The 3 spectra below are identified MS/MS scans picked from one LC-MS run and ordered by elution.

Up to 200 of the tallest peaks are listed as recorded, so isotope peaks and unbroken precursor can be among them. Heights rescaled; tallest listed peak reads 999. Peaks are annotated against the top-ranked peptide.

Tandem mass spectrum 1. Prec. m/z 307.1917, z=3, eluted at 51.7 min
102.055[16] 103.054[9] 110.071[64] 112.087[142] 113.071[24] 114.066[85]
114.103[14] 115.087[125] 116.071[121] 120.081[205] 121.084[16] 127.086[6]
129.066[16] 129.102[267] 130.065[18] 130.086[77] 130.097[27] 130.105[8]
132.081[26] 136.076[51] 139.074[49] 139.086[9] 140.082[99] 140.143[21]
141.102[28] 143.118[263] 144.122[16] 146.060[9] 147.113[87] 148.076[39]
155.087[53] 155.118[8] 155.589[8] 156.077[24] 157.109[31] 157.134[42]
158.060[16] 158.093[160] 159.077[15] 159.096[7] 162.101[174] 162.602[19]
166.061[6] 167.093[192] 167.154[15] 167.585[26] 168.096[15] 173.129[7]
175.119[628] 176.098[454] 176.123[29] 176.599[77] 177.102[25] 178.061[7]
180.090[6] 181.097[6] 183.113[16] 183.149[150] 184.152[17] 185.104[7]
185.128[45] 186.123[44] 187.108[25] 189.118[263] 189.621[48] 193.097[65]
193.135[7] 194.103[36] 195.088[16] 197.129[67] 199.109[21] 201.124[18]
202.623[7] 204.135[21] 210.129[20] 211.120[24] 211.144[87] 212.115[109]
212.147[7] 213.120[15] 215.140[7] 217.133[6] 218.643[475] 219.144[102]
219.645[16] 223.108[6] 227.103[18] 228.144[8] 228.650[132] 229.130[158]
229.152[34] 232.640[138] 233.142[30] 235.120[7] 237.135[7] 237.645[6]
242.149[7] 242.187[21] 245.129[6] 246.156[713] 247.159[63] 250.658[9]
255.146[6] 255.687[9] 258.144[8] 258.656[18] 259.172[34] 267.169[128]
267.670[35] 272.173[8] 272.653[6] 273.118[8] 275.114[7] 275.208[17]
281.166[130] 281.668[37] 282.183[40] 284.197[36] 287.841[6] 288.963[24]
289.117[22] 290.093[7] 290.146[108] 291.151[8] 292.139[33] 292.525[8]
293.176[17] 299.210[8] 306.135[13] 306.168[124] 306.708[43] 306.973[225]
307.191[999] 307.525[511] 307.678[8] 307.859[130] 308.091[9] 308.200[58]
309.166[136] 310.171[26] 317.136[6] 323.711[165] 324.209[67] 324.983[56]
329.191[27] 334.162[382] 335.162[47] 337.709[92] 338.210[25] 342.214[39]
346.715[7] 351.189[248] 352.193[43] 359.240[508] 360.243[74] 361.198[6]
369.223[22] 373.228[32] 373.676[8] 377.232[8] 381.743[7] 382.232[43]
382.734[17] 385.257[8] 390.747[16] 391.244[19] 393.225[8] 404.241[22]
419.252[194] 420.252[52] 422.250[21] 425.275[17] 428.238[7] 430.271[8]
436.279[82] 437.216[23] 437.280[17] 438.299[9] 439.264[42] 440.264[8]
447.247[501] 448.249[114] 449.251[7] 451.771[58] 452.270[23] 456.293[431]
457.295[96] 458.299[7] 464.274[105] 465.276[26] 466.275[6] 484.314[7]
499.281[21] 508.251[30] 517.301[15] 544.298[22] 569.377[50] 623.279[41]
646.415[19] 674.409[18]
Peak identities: y1 +R (175.119) | y2 +A (246.156) | y3 +L (359.240) | y4 +P (456.293) | y4^2+ (228.650) | y5 +L (569.377) | b1 +(+57.02)-H (195.088) | b2 +R (351.189) | b2^2+ (176.098) | b3 +L (464.274) | b3^2+ (232.640) | b4^2+ +P (281.166) | b5 +L (674.409) | b5^2+ (337.709) | b6^2+ +A (373.228) | y1-H2O (157.109) | y1-NH3 (158.093) | y2-H2O (228.144) | y2-NH3 (229.130) | y3-NH3 (342.214) | y4-NH3 (439.264) | b2-NH3 (334.162) | b2-NH3^2+ (167.585) | b3-NH3 (447.247) | b4-NH3 (544.298) | b4-NH3^2+ (272.653) | a1 (167.093) | a3 (436.279) | a5 (646.415) | precursor^3+ (307.191) | internal LA-CO (157.134) | internal LP-CO (183.149) | internal LA (185.128) | internal LP (211.144) | internal PLA (282.183) | imm. H (110.071) | imm. R-NH3 (112.087) | y1-NH3 isotope (159.096) | a1 isotope (168.096) | y1 isotope (176.123) | b2^2+ isotope (176.599) | b2^2+ 2nd isotope (177.102) | internal LP-CO isotope (184.152) | internal LP isotope (212.147) | y4^2+ isotope (229.152) | b3^2+ isotope (233.142) | y2 isotope (247.159) | b4^2+ isotope (281.668) | precursor^3+ isotope (307.525) | precursor^3+ 2nd isotope (307.859) | b5^2+ isotope (338.210) | b2 isotope (352.193) | y3 isotope (360.243) | a3 isotope (437.280) | y4-NH3 isotope (440.264) | b3-NH3 isotope (448.249) | b3-NH3 2nd isotope (449.251) | y4 isotope (457.295) | y4 2nd isotope (458.299) | b3 isotope (465.276) | b3 2nd isotope (466.275)
Hits:
* (+57.02)-HRLPLAR (prob. 85%)
Monoisotopic mass: 918.5512 Da | Bonds covered: 6 of 6 | Residues whose order the peaks leave open: none

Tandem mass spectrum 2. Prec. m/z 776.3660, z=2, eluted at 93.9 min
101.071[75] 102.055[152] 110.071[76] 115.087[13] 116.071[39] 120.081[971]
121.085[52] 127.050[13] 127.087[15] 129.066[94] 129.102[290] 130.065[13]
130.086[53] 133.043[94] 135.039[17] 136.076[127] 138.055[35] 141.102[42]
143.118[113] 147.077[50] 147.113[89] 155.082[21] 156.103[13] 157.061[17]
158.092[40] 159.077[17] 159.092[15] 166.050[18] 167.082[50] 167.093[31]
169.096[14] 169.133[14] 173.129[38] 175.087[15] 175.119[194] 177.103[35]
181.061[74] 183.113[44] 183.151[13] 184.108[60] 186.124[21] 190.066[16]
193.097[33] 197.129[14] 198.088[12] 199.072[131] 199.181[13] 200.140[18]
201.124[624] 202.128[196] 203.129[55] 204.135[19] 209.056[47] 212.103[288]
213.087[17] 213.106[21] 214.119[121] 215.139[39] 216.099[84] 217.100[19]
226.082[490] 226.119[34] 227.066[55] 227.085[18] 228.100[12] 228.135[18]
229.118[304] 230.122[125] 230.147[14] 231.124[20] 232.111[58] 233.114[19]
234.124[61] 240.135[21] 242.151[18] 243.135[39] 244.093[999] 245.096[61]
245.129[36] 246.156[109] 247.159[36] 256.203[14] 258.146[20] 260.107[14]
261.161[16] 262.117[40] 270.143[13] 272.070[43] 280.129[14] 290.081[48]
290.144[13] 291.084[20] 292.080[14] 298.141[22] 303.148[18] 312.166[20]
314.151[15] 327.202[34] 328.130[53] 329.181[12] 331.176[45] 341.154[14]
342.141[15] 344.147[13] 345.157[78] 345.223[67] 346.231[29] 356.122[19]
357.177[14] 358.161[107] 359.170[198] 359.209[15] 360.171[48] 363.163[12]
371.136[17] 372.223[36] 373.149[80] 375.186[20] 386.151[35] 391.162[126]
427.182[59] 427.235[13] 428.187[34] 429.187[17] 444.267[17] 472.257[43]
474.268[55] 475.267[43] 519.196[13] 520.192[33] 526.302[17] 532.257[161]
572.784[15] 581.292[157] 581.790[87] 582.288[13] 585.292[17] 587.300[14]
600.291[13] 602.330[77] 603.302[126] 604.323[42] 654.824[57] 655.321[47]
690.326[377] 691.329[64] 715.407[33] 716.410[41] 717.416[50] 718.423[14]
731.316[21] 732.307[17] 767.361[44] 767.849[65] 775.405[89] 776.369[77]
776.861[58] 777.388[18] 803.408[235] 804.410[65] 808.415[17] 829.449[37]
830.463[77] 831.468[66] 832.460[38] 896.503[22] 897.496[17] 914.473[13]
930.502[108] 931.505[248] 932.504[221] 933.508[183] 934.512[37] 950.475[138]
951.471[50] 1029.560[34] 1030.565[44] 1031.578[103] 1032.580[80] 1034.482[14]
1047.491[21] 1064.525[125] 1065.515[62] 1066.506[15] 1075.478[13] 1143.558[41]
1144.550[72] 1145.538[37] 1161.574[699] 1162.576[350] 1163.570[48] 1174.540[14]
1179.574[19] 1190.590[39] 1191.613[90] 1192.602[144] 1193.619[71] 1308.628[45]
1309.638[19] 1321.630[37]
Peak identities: y1 +K (147.113) | y3 +D(-18.01)K (372.223) | y4 +C(+57.02) (532.257) | y6 +SA (690.326) | y7 +L (803.408) | y8 +F (950.475) | y9 +N (1064.525) | y10 +P (1161.574) | y10^2+ (581.292) | y11 +F (1308.628) | y11^2+ (654.824) | b2 +EN (244.093) | b3 +F (391.162) | y1-H2O (129.102) | y1-NH3 (130.086) | y9-NH3 (1047.491) | y10-H2O (1143.558) | y10-NH3 (1144.550) | y10-NH3^2+ (572.784) | b2-H2O (226.082) | b2-NH3 (227.066) | b3-H2O (373.149) | b6-H2O (731.316) | b6-NH3 (732.307) | a1 (102.055) | a2 (216.099) | a3 (363.163) | precursor-H2O^2+ (767.361) | precursor-NH3^2+ (767.849) | precursor^2+ (776.369) | internal SA (159.077) | internal LS-CO (173.129) | internal LS-H2O (183.113) | internal PN-CO (184.108) | internal LS (201.124) | internal PN (212.103) | internal D(-18.01)K (226.119) | internal NF-CO (234.124) | internal FP (245.129) | internal FL (261.161) | internal NF (262.117) | internal NFP (359.170) | internal C(+57.02)D(-18.01)K (386.151) | internal PNFL (472.257) | imm. F (120.081) | imm. C(cam) (133.043) | imm. F isotope (121.085) | internal LS isotope (202.128) | internal LS 2nd isotope (203.129) | internal LS 3rd isotope (204.135) | internal PN isotope (213.106) | a2 isotope (217.100) | b2-H2O isotope (227.085) | b2 isotope (245.096) | internal NFP isotope (360.171) | y10^2+ isotope (581.790) | y10^2+ 2nd isotope (582.288) | y11^2+ isotope (655.321) | y6 isotope (691.329) | y7 isotope (804.410) | y8 isotope (951.471) | y10 isotope (1162.576) | y10 2nd isotope (1163.570) | y11 isotope (1309.638)
Hits:
* ENFPNFLSAC(+57.02)D(-18.01)KK (prob. 90%)
Monoisotopic mass: 1550.7188 Da | Bonds covered: 9 of 12 | Residues whose order the peaks leave open: E1-N2, S8-A9, D11-K12

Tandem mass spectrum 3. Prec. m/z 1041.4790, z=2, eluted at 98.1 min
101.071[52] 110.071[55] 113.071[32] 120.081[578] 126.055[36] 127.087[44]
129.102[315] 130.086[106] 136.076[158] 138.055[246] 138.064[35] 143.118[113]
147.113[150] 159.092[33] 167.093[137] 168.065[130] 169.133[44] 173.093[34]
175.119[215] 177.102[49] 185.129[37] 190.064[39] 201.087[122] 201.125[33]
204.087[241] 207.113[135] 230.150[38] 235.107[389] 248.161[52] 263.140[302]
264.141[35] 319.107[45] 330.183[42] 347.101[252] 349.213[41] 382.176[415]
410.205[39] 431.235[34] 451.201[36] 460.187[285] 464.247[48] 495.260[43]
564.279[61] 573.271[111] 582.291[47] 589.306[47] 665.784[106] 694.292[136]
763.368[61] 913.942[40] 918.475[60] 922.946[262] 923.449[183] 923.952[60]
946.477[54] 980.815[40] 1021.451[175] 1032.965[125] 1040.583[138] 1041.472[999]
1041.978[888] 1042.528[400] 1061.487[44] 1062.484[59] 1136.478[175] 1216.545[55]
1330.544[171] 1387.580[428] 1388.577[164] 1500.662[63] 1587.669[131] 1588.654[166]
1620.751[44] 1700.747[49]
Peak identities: y1 +R (175.119) | y4 +GAQ (431.235) | y6 +GT (589.306) | y8 +SS (763.368) | y10 +EE (1021.451) | y11 +D (1136.478) | y12^2+ +H(+57.02) (665.784) | y13 +G (1387.580) | y13^2+ (694.292) | y14 +L (1500.662) | b2 +SF (235.107) | b3 +F (382.176) | b4 +I (495.260) | b5 +S (582.291) | b8 +LGH(+57.02) (946.477) | b5-H2O (564.279) | a2 (207.113) | a8 (918.475) | precursor-NH3^2+ (1032.965) | precursor^2+ (1041.472) | internal IS (201.125) | imm. Q (101.071) | imm. H (110.071) | imm. F (120.081) | precursor^2+ isotope (1041.978) | y13 isotope (1388.577)
Hits:
* SFFISLGH(+57.02)DEESSGTGAQR (prob. 90%)
Monoisotopic mass: 2080.9450 Da | Bonds covered: 12 of 18 | Residues whose order the peaks leave open: S1-F2, G14-T15, G16-Q18

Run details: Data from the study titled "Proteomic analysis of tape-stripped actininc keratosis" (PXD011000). Sampled organism(s): Homo sapiens. The sample was digested using trypsin. Tandem mass spectra were obtained on Q Exactive by means of HCD fragmentation.